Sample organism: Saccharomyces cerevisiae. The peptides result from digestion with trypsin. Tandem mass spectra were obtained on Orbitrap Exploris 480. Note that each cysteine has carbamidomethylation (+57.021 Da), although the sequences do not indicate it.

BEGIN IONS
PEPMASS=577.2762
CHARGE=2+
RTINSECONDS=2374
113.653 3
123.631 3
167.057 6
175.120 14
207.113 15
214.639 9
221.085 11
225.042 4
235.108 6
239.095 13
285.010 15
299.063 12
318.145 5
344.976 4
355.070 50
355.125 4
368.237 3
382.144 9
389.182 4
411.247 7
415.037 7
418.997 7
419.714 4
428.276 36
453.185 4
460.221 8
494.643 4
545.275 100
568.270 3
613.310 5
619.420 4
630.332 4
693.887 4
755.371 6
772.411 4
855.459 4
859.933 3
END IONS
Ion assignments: 545.275 prec-64^2+, 428.276 y3, 207.113 a2, 175.120 y1, 382.144 b3, 460.221 y8^2+, 411.247 y3-17, 755.371 y7-17, 235.108 b2, 318.145 b3-64, 613.310 y5-17, 772.411 y7, 389.182 b4-64, 453.185 b4, 630.332 y5, 568.270 prec-18^2+
Proposed sequence: SFM[Oxidation]AASDPRR (prob. 0.99)
Theoretical neutral mass: 1152.5346 Da; Intensity explained: 57%; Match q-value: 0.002